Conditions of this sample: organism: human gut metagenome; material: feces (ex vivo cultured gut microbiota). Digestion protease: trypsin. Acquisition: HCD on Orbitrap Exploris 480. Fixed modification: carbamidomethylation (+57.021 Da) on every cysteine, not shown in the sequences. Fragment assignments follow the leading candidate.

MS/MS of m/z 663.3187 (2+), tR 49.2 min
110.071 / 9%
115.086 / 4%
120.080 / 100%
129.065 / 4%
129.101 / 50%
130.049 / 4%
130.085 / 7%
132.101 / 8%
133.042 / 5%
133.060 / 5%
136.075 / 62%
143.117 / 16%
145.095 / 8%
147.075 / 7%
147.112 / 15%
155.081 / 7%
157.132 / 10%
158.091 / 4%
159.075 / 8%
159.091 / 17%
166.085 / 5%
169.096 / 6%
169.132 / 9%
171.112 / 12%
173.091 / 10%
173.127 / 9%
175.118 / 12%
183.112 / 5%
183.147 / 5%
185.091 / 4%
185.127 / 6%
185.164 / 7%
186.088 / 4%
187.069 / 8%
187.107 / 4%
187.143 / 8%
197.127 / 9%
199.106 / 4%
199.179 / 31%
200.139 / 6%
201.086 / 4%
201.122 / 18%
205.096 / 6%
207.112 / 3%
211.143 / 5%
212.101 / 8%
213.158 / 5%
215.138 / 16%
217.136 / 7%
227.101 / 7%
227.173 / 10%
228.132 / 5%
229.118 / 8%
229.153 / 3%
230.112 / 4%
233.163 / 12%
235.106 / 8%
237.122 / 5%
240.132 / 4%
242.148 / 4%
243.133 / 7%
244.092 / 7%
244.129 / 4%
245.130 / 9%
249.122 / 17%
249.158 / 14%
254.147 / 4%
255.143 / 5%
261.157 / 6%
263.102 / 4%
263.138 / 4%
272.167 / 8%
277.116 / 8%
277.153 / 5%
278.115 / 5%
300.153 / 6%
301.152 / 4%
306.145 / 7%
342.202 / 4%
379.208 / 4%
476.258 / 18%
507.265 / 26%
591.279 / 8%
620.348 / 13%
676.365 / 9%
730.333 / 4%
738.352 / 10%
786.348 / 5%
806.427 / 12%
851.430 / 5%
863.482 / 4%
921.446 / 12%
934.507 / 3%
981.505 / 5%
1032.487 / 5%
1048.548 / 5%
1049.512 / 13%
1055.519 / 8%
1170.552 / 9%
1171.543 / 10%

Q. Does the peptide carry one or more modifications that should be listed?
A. The answer is no.

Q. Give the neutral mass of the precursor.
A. 1324.623 Da, from (m/z − 1.00728) × 2.

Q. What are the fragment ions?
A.
120.080 immonium F
507.265 y5
159.091 immonium W
249.122 a2
620.348 y6
1049.512 y9
175.118 y1
921.446 y8
806.427 y7
277.116 b2
1032.487 y9-NH3
158.091 y1-NH3
242.148 LGA internal
379.208 y3

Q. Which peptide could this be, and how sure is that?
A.
1) FEQDWLGAFGR (prob. 99%)